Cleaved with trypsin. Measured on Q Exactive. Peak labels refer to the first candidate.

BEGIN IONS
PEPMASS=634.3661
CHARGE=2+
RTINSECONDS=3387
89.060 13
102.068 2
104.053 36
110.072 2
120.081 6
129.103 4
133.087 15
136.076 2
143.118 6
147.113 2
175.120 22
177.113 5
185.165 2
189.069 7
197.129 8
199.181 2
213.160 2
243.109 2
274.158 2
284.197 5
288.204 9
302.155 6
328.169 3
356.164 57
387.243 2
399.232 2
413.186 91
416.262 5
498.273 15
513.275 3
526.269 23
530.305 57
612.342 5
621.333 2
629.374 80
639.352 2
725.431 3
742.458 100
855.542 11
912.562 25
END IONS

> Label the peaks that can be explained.
175.12 = y1+ +R, 288.20 = y2+ +L, 416.26 = y3+ +Q, 530.31 = y4+ +N, 629.37 = y5+ +V, 742.46 = y6+ +L, 855.54 = y7+ +L, 912.56 = y8+ +G, 356.16 = b3+ +(pyro)-QIM, 413.19 = b4+ +G, 526.27 = b5+ +L, 639.35 = b6+ +L, 399.23 = y3-NH3+, 513.28 = y4-NH3+, 612.34 = y5-NH3+, 725.43 = y6-NH3+, 197.13 = a2+, 328.17 = a3+, 498.27 = a5+, 185.17 = int. LV-CO, 189.07 = int. MG, 213.16 = int. LV, 243.11 = int. NQ, 284.20 = int. GLL, 302.16 = int. IMG, 104.05 = immonium M

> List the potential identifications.
(pyro)-QIMGLLVNQLR
How sure: high

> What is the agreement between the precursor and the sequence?
With a calculated m/z of 634.3632, the error comes to +4.6 ppm.

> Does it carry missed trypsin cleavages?
No.